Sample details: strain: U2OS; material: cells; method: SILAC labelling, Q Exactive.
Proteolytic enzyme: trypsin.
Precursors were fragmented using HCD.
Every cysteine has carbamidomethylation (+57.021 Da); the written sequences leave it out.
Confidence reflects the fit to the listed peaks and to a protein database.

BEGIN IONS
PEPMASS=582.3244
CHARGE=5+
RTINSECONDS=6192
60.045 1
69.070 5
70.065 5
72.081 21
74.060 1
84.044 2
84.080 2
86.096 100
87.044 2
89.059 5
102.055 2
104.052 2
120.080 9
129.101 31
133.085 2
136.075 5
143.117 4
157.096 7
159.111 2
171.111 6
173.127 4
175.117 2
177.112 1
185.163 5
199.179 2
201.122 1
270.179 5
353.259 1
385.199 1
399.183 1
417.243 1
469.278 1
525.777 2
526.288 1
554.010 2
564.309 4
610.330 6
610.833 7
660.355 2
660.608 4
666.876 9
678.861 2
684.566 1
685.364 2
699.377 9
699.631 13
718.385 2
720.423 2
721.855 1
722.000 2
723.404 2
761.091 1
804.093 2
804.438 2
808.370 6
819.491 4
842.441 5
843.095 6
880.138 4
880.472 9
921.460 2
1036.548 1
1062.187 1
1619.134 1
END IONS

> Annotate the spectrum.
175.117: y1+ +R, 417.243: y3+ +LE, 564.309: y4+ +F, 808.370: y6+ +ED, 921.460: y7+ +I, 610.330: y10++ +GLK, 666.876: y11++ +L, 723.404: y12++ +I, 699.377: y17+++, 761.091: y19+++ +GK, 804.093: y20+++ +E, 842.441: y21+++ +D, 880.138: y22+++ +L, 171.111: b2+ +IG, 270.179: b3+ +V, 143.117: a2+, 129.101: internal-GV-CO, 157.096: internal-GV, 72.081: imm(V), 84.044: imm(E-H2O), 84.080: imm(K-NH3), 86.096: imm(L/I), 102.055: imm(E), 104.052: imm(M), 120.080: imm(F), 136.075: imm(Y), 610.833: y10++ 13C, 880.472: y22+++ 13C

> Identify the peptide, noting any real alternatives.
1) IGVLDEGKMKLDYILGLKIEDFLER | 0.99

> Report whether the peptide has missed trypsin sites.
n = 3; after K8, K10 and K18.